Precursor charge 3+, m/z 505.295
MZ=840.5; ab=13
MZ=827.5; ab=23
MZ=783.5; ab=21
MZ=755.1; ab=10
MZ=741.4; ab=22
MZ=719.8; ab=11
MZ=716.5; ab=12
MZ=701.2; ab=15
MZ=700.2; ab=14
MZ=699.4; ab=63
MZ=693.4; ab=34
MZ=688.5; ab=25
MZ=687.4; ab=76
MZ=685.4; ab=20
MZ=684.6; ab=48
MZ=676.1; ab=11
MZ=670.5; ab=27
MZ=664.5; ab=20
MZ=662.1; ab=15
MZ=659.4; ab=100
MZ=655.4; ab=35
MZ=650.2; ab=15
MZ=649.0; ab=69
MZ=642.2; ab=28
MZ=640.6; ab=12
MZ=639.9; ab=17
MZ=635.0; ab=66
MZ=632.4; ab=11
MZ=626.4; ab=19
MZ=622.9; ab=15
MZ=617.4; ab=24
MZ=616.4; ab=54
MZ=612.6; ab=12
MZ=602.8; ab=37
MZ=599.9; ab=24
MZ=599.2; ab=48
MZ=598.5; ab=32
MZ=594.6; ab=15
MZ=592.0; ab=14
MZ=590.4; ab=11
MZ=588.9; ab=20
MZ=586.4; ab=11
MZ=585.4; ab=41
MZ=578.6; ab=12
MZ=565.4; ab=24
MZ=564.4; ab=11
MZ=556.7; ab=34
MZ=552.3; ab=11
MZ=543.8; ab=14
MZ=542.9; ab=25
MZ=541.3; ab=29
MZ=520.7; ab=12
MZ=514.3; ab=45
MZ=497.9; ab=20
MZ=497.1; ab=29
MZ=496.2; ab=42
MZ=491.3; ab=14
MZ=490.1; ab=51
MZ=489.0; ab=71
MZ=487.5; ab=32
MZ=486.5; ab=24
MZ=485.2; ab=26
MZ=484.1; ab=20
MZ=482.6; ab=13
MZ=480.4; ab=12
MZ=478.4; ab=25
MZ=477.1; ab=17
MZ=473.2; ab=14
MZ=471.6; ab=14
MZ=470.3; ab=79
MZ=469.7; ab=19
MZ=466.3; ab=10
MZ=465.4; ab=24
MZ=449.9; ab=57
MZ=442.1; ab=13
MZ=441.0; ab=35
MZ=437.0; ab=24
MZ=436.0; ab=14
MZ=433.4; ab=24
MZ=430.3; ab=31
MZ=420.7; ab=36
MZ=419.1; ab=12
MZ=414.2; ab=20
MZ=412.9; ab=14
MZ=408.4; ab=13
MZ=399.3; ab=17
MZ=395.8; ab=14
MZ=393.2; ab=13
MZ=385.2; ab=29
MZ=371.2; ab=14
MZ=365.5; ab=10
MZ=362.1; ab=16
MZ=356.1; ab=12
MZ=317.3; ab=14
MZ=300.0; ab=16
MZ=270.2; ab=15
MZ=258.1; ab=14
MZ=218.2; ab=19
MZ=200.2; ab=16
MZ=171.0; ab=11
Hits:
- LRDEAGGKAWLVAK 0.99
Bonds covered: 13 of 13
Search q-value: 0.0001
Stretches of unproven order: none
Annotation: 218.2: y2 +AK | 317.3: y3 +V | 430.3: y4 +L | 616.4: y5 +W | 687.4: y6 +A | 408.4: y7^2 +K | 437.0: y8^2 +G | 465.4: y9^2 +G | 565.4: y11^2 +EA | 622.9: y12^2 +D | 701.2: y13^2 +R | 270.2: b2 +LR | 385.2: b3 +D | 514.3: b4 +E | 585.4: b5 +A | 699.4: b7 +GG | 827.5: b8 +K | 449.9: b9^2 +A | 542.9: b10^2 +W | 599.2: b11^2 +L | 649.0: b12^2 +V | 684.6: b13^2 +A | 200.2: y2-18 | 586.4: b5 isotope | 617.4: y5 isotope | 688.5: y6 isotope | 700.2: b7 isotope

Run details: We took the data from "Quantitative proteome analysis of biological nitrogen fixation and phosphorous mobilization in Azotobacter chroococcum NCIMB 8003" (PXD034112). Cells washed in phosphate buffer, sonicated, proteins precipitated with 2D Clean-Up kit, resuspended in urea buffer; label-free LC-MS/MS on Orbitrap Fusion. The peptides result from digestion with trypsin. The measurements used Orbitrap Fusion as the mass spectrometer and CID for fragmentation. Fragment m/z values are accurate only to about 0.5.